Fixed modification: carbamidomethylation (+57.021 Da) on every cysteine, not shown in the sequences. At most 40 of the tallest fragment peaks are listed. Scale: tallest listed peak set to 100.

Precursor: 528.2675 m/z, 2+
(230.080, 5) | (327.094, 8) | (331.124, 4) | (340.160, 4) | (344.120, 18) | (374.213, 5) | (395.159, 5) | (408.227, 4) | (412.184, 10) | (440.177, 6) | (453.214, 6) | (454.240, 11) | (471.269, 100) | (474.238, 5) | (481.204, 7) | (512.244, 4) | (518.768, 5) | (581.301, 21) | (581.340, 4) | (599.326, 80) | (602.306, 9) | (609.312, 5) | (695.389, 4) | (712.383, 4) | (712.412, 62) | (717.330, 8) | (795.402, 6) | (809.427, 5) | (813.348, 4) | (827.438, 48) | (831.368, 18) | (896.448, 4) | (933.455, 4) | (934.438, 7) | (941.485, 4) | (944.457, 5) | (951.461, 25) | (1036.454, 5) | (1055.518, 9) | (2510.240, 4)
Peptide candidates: {"NNDIQPAQR": 0.99}
Modified residues: none | Explained intensity: 66% | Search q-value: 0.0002
Identified fragments: 374.21 y3 | 471.27 y4 | 599.33 y5 | 712.41 y6 | 827.44 y7 | 941.49 y8 | 344.12 b3 | 454.24 y4-NH3 | 695.39 y6-NH3 | 809.43 y7-H2O | 327.09 b3-NH3 | 440.18 b4-NH3 | 1055.52 parent | 230.08 internal ND

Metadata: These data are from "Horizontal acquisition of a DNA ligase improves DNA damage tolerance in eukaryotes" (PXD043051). The sample comes from Adineta vaga. Sample conditions: material: whole animal soluble protein extract. Proteins were proteolysed with trypsin. Tandem mass spectra were obtained on timsTOF Pro.